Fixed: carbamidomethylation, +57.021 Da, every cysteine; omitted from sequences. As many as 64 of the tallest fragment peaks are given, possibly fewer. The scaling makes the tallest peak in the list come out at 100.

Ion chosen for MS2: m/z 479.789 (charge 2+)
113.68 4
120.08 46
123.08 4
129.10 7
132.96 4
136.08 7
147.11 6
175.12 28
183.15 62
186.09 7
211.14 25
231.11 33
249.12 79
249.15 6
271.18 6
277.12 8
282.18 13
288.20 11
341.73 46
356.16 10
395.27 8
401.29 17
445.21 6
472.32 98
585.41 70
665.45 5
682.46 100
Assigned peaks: 175.12 (y1), 288.20 (y2), 401.29 (y3), 472.32 (y4), 585.41 (y5), 682.46 (y6), 341.73 (y6^2+), 277.12 (b2), 271.18 (y2-NH3), 356.16 (b3-H2O), 249.12 (a2), 183.15 (internal PL-CO), 211.14 (internal PL), 282.18 (internal PLA), 395.27 (internal PLAI), 120.08 (F immonium)
Candidate: EFPLAILR
Reliability: firm
Close rivals: none
PTMs: none
Chemical formula: C46H75N11O11
Share of listed intensity explained: 87%
Bonds covered: 6 of 7
Organism: Homo sapiens
Observed mass: 957.563 Da
Order taken from the database: E1-F2

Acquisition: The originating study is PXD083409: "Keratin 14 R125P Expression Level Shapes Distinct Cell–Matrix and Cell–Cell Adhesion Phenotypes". The sample material stems from Homo sapiens. Conditions of this sample: material: integrin adhesion complexes from keratinocytes; time: 72 h culture; extract: DTBP-crosslinked integrin adhesion complex isolation, in-gel trypsin digestion. Proteolytic enzyme: trypsin. Run on Q Exactive HF.